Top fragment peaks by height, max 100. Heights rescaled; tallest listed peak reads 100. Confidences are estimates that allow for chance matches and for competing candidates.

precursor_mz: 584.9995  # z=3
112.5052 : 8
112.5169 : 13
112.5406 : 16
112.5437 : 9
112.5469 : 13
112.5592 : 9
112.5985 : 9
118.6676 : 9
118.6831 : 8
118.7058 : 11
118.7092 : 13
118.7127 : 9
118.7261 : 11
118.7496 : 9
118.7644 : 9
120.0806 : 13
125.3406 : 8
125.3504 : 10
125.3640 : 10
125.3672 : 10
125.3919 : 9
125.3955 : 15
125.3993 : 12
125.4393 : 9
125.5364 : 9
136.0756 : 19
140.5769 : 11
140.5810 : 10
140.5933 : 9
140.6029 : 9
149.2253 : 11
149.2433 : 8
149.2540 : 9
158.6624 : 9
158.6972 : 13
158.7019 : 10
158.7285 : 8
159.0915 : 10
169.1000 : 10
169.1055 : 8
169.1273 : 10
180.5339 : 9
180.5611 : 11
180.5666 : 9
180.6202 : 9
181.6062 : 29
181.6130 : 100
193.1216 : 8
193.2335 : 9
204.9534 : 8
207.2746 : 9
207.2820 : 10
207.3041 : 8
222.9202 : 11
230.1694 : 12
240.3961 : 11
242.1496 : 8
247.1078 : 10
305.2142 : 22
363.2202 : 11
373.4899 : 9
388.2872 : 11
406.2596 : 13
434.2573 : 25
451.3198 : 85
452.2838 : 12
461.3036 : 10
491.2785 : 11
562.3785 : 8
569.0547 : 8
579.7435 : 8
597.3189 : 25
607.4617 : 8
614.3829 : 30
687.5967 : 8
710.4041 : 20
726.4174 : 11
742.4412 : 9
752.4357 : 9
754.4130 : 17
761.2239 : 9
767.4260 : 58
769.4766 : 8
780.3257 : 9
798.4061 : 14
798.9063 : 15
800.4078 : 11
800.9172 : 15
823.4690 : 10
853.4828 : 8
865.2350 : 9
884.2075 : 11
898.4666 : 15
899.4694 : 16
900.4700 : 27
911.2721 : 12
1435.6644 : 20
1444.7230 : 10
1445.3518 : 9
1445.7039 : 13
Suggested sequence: [+304.2071]-EYLGMLQYK[+304.2071]
Estimated confidence: high
PTMs: a TMTpro tag on the N-terminus and a TMTpro tag on K9 | Molecular formula: C69[13C]14H131N13[15N]4O21S | Calculated monoisotopic mass: 1751.9777 Da | Mass error: -0.6 ppm | Explained intensity: 25% | Cleavages seen: 8 of 8 | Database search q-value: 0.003 | Source protein: Unconventional myosin-Vc (MYO5C, Q9NQX4) | Position in protein: 1359-1367 | Order taken from the database: none
What each peak is:
imm. Y 136.08
intact tag 305.21
a1 406.26
b1 434.26
y1 451.32
b2 597.32
y2 614.38
b3 710.40
y3 742.44
b4 767.43
b5 898.47
b5 isotope 899.47

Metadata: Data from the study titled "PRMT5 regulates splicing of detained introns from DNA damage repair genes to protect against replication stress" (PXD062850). Species sampled: Homo sapiens. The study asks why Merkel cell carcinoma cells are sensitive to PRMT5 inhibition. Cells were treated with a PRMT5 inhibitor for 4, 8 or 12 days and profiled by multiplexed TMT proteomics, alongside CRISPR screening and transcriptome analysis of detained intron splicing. The sample: material: Merkel cell carcinoma cells. The peptides come from proteins digested with trypsin. Which instrument and fragmentation? Orbitrap Eclipse and HCD.